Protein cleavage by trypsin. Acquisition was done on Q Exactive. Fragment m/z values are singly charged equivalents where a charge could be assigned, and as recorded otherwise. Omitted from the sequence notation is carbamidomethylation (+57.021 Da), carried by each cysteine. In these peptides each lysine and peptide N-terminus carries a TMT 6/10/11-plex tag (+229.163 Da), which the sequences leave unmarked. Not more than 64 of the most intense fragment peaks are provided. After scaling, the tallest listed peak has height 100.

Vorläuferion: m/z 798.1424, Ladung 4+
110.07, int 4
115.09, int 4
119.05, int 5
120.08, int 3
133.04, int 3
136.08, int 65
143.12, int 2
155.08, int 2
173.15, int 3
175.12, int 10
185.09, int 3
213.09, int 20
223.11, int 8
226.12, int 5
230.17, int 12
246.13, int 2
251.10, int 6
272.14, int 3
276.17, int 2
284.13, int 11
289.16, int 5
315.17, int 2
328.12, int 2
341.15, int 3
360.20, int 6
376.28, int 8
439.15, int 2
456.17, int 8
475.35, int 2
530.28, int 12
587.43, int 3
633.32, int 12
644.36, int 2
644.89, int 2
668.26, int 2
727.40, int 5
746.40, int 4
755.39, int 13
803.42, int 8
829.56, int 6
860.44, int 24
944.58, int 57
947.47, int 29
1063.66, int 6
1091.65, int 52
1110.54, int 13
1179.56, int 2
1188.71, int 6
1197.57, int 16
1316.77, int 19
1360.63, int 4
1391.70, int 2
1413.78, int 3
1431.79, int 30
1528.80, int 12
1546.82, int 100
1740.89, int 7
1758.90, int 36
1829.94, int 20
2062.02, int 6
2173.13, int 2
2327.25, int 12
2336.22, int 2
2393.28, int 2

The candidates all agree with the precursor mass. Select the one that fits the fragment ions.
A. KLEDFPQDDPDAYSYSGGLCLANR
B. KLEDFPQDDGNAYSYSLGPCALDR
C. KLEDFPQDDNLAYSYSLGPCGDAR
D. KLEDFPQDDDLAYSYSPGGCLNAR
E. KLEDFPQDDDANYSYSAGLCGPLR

Which one? A, KLEDFPQDDPDAYSYSGGLCLANR.

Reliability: near certain
What each peak is: 120.08 [immonium F], 133.04 [immonium C(cam)], 136.08 [immonium Y], 175.12 [y1], 185.09 [int. DP-CO], 213.09 [int. DP], 223.11 [int. YS-CO], 226.12 [int. PQ], 230.17 [intact tag], 251.10 [int. YS], 272.14 [y2-NH3], 284.13 [int. PDA], 289.16 [y2], 315.17 [int. SGGL], 328.12 [int. DDP], 341.15 [int. PQD], 360.20 [y3], 456.17 [int. PQDD], 587.43 [b1], 633.32 [y5], 668.26 [int. PQDDPD], 746.40 [y6], 803.42 [y7], 829.56 [b3], 860.44 [y8], 944.58 [b4], 947.47 [y9], 1063.66 [a5], 1091.65 [b5], 1110.54 [y10], 1179.56 [y11-H2O], 1188.71 [b6], 1197.57 [y11], 1316.77 [b7], 1360.63 [y12], 1413.78 [b8-H2O], 1431.79 [b8], 1528.80 [b9-H2O], 1546.82 [b9], 1740.89 [b11-H2O], 1758.90 [b11], 1829.94 [b12], 2062.02 [b14-H2O]